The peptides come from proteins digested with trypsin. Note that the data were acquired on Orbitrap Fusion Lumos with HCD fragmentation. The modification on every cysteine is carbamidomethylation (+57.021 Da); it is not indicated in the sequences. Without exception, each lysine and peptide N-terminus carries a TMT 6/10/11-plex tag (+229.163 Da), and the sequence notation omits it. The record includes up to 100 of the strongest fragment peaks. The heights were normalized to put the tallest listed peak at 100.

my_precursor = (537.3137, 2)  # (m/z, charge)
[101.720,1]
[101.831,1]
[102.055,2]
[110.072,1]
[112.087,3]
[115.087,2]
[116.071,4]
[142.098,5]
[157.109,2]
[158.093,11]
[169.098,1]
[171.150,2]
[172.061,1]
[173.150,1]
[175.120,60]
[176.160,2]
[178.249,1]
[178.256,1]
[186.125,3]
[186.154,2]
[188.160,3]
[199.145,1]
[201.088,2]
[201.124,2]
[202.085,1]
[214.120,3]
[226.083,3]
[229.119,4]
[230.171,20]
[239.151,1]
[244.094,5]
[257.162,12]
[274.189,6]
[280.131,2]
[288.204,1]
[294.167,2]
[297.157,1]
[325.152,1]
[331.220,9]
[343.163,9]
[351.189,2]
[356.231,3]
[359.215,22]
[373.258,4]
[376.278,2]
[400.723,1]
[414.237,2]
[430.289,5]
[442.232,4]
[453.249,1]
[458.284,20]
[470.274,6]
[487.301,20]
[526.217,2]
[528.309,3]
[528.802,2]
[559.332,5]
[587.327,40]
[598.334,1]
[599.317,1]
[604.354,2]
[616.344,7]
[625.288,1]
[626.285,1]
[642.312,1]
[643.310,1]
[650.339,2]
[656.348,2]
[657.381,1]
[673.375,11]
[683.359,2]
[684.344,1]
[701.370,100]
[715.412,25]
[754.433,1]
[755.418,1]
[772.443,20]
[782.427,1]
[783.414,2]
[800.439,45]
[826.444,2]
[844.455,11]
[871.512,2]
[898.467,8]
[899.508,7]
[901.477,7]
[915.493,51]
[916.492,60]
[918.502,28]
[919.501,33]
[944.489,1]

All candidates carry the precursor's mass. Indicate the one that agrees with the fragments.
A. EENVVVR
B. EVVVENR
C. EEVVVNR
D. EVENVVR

D
Matching the b and y ions to the spectrum gives 8 for A, 6 for B, 6 for C and 12 for D.

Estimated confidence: confident, 99%
Marked peaks:
175.12 y1
274.19 y2
373.26 y3
487.30 y4
616.34 y5
715.41 y6
359.22 b1
458.28 b2
587.33 b3
701.37 b4
800.44 b5
899.51 b6
157.11 y1-H2O
158.09 y1-NH3
257.16 y2-NH3
356.23 y3-NH3
470.27 y4-NH3
598.33 y5-H2O
599.32 y5-NH3
683.36 b4-H2O
684.34 b4-NH3
782.43 b5-H2O
783.41 b5-NH3
331.22 a1
430.29 a2
559.33 a3
673.38 a4
772.44 a5
871.51 a6
528.31 precursor-H2O++
528.80 precursor-NH3++
171.15 internal-VV-CO
186.13 internal-NV-CO
199.15 internal-VV
201.12 internal-VE-CO
214.12 internal-NV
226.08 internal-EN-H2O
229.12 internal-VE
244.09 internal-EN
325.15 internal-VEN-H2O
343.16 internal-VEN
442.23 internal-VENV
102.06 imm(E)
112.09 imm(R-NH3)
230.17 intact tag